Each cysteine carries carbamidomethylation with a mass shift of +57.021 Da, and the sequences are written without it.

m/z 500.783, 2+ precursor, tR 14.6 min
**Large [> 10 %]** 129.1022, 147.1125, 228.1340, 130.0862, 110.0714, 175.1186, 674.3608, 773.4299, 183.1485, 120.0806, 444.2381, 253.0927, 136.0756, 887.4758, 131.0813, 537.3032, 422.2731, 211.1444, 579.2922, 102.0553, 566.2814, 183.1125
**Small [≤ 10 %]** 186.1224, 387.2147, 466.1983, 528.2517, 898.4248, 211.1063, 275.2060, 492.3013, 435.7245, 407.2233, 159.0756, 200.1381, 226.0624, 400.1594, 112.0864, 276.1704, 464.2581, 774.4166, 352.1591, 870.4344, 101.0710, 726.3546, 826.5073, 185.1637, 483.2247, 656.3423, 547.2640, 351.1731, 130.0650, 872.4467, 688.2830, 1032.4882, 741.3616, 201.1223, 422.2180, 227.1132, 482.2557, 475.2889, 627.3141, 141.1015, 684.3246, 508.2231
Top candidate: INVHDFKK - secure, 99%
Mods: none
Elemental formula: C46H73N13O12
Calculated mass: 999.5502 Da
Intensity explained: 67%
Protein match: EF-hand calcium-binding domain-containing protein 6 (EFCAB6, Q5THR3)
Protein's organism: Homo sapiens
Measured neutral mass: 999.551 Da
Order not shown by the fragments: none
Matched peaks:
147.1125  y1
275.2060  y2
422.2731  y3
537.3032  y4
674.3608  y5
773.4299  y6
387.2147  y6(2+)
887.4758  y7
444.2381  y7(2+)
228.1340  b2
464.2581  b4
579.2922  b5
726.3546  b6
129.1022  y1-18
130.0862  y1-17
656.3423  y5-18
870.4344  y7-17
435.7245  y7-17(2+)
211.1063  b2-17
200.1381  a2
253.0927  int(HD)
276.1704  int(FK)
352.1591  int(VHD)
400.1594  int(HDF)
528.2517  int(HDFK)
110.0714  Imm-H
120.0806  Imm-F

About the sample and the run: Species sampled: Homo sapiens. Recorded for this sample: material: ejaculated spermatozoa. Peptides were generated by digestion with trypsin. Fragmentation method: HCD.